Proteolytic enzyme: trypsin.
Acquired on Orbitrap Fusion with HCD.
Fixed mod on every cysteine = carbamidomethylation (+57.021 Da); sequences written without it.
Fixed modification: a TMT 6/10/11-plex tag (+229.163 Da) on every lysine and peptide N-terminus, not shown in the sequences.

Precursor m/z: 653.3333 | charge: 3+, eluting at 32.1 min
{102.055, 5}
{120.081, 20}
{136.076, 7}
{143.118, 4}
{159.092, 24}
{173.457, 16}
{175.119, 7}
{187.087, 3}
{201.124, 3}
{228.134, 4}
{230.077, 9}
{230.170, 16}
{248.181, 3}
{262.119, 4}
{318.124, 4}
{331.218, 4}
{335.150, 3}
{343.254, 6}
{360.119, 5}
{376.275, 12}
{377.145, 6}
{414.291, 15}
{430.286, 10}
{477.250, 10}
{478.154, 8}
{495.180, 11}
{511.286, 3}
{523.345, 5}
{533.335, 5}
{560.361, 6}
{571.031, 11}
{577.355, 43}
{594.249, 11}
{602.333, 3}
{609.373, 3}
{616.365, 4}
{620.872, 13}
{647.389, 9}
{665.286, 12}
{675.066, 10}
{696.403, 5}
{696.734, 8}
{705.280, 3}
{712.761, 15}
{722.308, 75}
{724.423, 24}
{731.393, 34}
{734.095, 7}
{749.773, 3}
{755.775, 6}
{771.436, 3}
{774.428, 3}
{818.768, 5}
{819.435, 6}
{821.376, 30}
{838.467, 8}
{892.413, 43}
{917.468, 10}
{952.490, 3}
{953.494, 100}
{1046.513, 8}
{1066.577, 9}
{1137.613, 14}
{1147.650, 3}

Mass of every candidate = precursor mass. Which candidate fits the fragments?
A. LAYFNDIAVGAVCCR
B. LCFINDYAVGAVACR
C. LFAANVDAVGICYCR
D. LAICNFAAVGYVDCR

LAYFNDIAVGAVCCR, candidate A. b and y ions that find a matching peak: 16 for A, 3 for B, 3 for C and 4 for D.

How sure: confident, 99%
Marked peaks: 120.081 imm. F, 136.076 imm. Y, 175.119 y1, 228.134 int AVG, 230.077 int ND, 230.170 cleaved tag, 262.119 int FN, 318.124 y2-NH3, 335.150 y2, 343.254 b1, 377.145 int FND, 414.291 b2, 478.154 y3-NH3, 495.180 y3, 577.355 b3, 594.249 y4, 665.286 y5, 705.280 y6-NH3, 722.308 y6, 724.423 b4, 821.376 y7, 838.467 b5, 892.413 y8, 953.494 b6, 1066.577 b7, 1137.613 b8